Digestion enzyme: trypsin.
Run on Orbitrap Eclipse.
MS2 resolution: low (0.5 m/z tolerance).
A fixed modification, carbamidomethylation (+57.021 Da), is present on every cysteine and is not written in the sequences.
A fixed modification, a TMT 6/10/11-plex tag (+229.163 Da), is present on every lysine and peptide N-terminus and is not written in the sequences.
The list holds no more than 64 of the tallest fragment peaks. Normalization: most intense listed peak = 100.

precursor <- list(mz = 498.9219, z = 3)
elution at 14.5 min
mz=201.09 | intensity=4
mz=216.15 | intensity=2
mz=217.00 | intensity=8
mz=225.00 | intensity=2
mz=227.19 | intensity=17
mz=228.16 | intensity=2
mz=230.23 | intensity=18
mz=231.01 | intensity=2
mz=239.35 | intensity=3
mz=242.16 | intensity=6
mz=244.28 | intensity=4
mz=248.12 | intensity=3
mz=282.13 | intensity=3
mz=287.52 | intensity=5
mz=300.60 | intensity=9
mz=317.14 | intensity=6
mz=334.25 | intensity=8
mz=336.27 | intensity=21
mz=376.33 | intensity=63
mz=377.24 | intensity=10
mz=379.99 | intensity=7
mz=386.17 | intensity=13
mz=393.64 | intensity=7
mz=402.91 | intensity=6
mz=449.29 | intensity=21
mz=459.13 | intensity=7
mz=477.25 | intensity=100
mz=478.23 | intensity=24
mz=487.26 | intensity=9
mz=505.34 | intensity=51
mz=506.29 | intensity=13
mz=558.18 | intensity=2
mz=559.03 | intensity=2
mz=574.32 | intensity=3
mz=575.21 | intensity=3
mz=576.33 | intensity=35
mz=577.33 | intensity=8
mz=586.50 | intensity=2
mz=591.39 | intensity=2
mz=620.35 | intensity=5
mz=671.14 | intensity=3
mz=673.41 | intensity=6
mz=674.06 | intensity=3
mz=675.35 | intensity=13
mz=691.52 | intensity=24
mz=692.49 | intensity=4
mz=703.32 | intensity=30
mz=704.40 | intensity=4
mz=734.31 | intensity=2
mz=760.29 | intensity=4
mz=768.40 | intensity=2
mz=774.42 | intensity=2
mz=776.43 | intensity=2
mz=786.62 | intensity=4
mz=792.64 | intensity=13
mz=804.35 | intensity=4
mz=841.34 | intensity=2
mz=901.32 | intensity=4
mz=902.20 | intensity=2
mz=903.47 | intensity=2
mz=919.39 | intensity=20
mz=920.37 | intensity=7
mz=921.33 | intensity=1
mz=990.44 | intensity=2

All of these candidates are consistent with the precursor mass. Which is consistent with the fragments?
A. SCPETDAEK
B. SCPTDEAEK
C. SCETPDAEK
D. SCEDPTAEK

It is A, SCPETDAEK.

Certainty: 0.99
Annotated peaks: 317.14 = b1, 376.33 = y1, 377.24 = y1 iso1, 449.29 = a2, 477.25 = b2, 478.23 = b2 iso1, 505.34 = y2, 506.29 = y2 iso1, 574.32 = b3, 576.33 = y3, 577.33 = y3 iso1, 673.41 = y4-H2O, 691.52 = y4, 692.49 = y4 iso1, 703.32 = b4, 704.40 = b4 iso1, 774.42 = y5-H2O, 804.35 = b5, 919.39 = b6, 920.37 = b6 iso1, 990.44 = b7